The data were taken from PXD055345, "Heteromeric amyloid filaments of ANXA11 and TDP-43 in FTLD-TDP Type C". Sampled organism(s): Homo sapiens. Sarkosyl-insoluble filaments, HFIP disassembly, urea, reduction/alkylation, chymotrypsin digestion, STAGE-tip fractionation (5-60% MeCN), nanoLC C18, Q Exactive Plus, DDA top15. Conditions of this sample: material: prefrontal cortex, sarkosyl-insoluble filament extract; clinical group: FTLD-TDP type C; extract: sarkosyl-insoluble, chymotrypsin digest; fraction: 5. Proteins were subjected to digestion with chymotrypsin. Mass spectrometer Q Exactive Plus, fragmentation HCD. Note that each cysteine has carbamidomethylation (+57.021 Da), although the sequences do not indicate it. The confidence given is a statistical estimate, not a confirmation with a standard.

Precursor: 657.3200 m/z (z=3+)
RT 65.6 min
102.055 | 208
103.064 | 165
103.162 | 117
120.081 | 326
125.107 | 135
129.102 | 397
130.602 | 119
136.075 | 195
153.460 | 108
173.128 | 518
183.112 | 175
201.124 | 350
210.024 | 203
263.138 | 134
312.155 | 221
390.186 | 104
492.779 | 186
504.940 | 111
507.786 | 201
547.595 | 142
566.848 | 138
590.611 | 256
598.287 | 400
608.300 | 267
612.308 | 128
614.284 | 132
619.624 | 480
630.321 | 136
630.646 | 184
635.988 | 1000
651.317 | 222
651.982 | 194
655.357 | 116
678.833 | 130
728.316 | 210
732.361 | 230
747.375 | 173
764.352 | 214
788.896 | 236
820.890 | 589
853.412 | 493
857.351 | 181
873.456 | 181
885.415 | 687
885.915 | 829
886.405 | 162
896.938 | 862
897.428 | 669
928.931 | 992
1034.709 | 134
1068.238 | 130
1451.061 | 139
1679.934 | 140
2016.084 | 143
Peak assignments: 102.055 imm E, 120.081 imm F, 173.128 a2, 183.112 b2-H2O, 201.124 b2, 312.155 b3-H2O, 492.779 b8(2+), 547.595 y12(3+), 590.611 y13(3+), 619.624 y14(3+), 635.988 precursor-CH4SO(3+), 651.317 precursor-H2O(3+), 678.833 b11-NH3(2+), 728.316 y5, 764.352 y11(2+), 788.896 y12-CH4SO(2+), 820.890 y12(2+), 853.412 y13-CH4SO(2+), 857.351 y6, 885.415 y13(2+), 885.915 y13(2+) iso1, 896.938 y14-CH4SO(2+), 928.931 y14(2+)
Top candidate: LSELQRKEEEMRQM[+15.9949]F
Confidence: uncertain, 55%
Other possibilities: LSELQRKEEEM[+15.9949]RQMF, uncertain, 45%
Protein match: Septin-8 (SEPTIN8, Q92599); Position in protein: 334-348; Observed mass: 1968.938 Da